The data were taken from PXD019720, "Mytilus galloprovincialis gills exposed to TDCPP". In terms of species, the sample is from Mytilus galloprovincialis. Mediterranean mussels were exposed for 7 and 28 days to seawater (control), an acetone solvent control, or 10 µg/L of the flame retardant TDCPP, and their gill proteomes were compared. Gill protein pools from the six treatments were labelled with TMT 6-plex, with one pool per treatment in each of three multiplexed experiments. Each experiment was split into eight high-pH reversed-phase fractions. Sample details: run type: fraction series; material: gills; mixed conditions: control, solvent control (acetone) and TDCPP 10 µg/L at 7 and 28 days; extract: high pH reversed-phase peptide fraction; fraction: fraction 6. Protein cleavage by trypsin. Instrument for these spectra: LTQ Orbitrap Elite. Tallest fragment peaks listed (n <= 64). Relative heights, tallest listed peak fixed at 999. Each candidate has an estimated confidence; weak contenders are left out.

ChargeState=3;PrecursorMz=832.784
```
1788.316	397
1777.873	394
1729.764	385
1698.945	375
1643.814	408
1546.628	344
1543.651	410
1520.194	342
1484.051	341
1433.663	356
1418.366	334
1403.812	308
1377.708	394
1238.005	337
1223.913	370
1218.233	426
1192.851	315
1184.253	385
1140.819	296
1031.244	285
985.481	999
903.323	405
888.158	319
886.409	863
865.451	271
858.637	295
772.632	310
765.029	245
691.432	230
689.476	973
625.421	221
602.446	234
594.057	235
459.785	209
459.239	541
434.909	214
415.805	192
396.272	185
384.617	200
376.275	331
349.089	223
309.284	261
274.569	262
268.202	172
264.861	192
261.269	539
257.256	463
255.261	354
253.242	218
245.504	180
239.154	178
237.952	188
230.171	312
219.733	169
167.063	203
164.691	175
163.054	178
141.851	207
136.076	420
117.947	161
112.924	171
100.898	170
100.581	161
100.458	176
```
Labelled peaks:
  376.275 y1 +K[TMT6plex]
  602.446 y3 +LL
  689.476 y4 +S
  459.239 b2 +[TMT6plex]-ND
  886.409 b7
  985.481 b8 +V
  1433.663 b12
  136.076 Imm-Y
  230.171 intact tag
Proposed sequence: [TMT6plex]-NDPEGSGVLGYDQFVSLLK[TMT6plex]
Certainty: good, 90%
Mods: a TMT 6/10/11-plex tag on the N-terminus and a TMT 6/10/11-plex tag on K19
Elemental formula: C107[13C]8H180N24[15N]2O35
Intensity explained: 25%
Source protein: EF-hand domain-containing family member C2 (MGAL_10B086786, A0A8B6FB46)
Protein positions: 579-597
Taxon: Mytilus galloprovincialis
Residues whose order the peaks leave open: N1-D2, P3-G7, L9-D12, Q13-V15